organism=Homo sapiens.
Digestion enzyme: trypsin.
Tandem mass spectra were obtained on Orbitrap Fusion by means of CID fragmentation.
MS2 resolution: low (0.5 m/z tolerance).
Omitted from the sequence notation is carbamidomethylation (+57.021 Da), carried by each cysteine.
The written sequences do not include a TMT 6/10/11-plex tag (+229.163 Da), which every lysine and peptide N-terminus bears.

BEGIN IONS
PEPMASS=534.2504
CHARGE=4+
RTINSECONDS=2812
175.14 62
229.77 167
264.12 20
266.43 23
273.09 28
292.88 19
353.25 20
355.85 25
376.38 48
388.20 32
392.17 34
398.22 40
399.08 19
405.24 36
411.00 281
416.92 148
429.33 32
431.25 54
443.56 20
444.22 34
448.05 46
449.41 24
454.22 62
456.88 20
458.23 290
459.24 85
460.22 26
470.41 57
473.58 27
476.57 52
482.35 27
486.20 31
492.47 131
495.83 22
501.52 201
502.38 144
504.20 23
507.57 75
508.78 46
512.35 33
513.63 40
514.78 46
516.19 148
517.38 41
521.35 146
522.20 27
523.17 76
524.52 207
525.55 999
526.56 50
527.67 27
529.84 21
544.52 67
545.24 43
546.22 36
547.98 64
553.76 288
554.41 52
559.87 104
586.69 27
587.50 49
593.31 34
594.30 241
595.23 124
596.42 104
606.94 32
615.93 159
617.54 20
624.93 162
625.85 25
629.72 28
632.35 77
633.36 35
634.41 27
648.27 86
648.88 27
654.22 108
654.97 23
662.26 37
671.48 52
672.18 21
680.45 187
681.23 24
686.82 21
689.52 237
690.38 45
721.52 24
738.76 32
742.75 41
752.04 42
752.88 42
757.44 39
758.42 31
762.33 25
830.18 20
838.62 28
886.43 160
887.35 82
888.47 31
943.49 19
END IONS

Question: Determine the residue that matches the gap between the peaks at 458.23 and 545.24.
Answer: Spacing 87.01 -> serine (S), residue mass 87.03.

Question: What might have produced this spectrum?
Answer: SNYYEGPHTSHSSPADR
Reliability: very high, 99%

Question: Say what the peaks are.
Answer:
- 175.14: y(1)
- 229.77: y(4)++
- 416.92: y(12)+++
- 431.25: b(2)
- 458.23: y(4)
- 459.24: y(4) iso1
- 545.24: y(5)
- 559.87: b(13)+++
- 594.30: b(3)
- 595.23: b(3) iso1
- 615.93: b(15)+++ or y(12)-H2O++
- 624.93: y(12)++
- 632.35: y(6)
- 633.36: y(6) iso1
- 654.22: b(16)+++
- 680.45: y(13)-H2O++
- 689.52: y(13)++
- 757.44: b(4)
- 886.43: b(5)
- 943.49: b(6)